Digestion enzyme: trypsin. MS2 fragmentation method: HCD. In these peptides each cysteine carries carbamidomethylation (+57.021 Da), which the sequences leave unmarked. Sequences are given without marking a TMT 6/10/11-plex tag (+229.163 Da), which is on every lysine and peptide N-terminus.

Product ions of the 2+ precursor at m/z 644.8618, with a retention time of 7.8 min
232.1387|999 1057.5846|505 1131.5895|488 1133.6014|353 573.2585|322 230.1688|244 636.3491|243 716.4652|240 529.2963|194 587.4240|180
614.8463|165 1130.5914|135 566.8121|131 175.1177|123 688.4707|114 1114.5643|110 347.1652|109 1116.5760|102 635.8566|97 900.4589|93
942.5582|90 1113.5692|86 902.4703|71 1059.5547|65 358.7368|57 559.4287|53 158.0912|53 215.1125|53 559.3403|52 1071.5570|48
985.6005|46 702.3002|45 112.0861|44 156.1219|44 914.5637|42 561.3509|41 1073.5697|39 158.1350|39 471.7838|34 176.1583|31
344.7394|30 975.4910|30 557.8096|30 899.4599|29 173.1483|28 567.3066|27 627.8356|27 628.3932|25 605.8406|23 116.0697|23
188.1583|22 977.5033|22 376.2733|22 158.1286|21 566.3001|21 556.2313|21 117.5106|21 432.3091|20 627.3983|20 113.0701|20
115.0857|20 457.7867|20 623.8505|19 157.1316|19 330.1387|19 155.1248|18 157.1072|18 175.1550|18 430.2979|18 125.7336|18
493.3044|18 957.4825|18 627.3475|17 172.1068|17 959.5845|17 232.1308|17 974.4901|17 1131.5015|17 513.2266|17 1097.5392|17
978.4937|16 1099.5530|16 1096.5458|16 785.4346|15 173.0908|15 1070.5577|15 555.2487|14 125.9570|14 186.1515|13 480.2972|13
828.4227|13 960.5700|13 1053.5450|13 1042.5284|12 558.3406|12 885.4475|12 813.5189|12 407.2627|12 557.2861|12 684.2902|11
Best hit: KEPEDGR
Probability: 99%
Alternatives: none close
Modified residues: only the fixed ones
Theoretical neutral mass: 1287.7189 Da
Matched intensity: 55%
Cleavages seen: 6 of 6
Neutral mass: 1287.709 Da
Order taken from the database: none
Fragment ions: imm R-17 (112.0861), y1-18 (157.1072), y1-17 (158.0912), y1 (175.1177), y2-17 (215.1125), whole tag (230.1688), y2 (232.1387), y3-17 (330.1387), y3 (347.1652), b4^2 (471.7838), b5^2 (529.2963), y5-18 (555.2487), y5-17 (556.2313), b6^2 (557.8096), a1 (559.4287), y5 (573.2585), b1 (587.4240), p-18^2 (635.8566), p-17^2 (636.3491), y6-18 (684.2902), a2 (688.4707), y6 (702.3002), b2 (716.4652), b3 (813.5189), a4 (914.5637), b4 (942.5582), b5 (1057.5846)